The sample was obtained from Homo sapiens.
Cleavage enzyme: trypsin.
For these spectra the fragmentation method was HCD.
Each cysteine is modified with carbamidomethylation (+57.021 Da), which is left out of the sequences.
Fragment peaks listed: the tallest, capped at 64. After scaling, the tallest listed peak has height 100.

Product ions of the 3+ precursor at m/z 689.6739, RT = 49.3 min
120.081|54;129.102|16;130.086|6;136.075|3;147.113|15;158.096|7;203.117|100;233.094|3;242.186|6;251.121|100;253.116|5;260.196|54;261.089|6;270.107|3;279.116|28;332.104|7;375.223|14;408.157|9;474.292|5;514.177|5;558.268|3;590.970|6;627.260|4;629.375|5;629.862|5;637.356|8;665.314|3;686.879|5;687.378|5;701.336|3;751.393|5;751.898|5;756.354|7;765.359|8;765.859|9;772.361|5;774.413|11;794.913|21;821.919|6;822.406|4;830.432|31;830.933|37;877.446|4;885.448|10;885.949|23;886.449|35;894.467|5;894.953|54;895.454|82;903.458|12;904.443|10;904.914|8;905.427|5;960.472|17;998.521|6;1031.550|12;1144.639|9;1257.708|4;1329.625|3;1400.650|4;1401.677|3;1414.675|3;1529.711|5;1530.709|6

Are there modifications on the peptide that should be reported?
Affirmative: deamidation on Q3.

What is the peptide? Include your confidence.
1. FMQ(deam)ASEDLLKEHYVDLK (confidence 99%)

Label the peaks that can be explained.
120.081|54 imm(F);129.102|16 y1-H2O;130.086|6 y1-NH3;136.075|3 imm(Y);147.113|15 y1;158.096|7 none;203.117|100 none;233.094|3 MQ(deam)-CO internal;242.186|6 y2-H2O;251.121|100 a2;253.116|5 none;260.196|54 y2;261.089|6 MQ(deam) internal;270.107|3 none;279.116|28 b2;332.104|7 none;375.223|14 y3;408.157|9 b3;474.292|5 y4;514.177|5 none;558.268|3 KEHY internal;590.970|6 none;627.260|4 none;629.375|5 none;629.862|5 none;637.356|8 y5;665.314|3 none;686.879|5 y11++;687.378|5 y11++ isotope;701.336|3 none;751.393|5 y12++;751.898|5 y12++ isotope;756.354|7 none;765.359|8 none;765.859|9 none;772.361|5 none;774.413|11 y6;794.913|21 y13++;821.919|6 y14-NH3++;822.406|4 none;830.432|31 y14++;830.933|37 y14++ isotope;877.446|4 none;885.448|10 y7-H2O;885.949|23 y15-H2O++;886.449|35 y15-H2O++ isotope;894.467|5 none;894.953|54 y15++;895.454|82 y15++ isotope;903.458|12 y7;904.443|10 none;904.914|8 none;905.427|5 none;960.472|17 y16++;998.521|6 none;1031.550|12 y8;1144.639|9 y9;1257.708|4 y10;1329.625|3 none;1400.650|4 none;1401.677|3 none;1414.675|3 none;1529.711|5 none;1530.709|6 none

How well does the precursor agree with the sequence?
m/z (calc) = 689.6750; error = -1.5 ppm.

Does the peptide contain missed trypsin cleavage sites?
missed=1; after K10.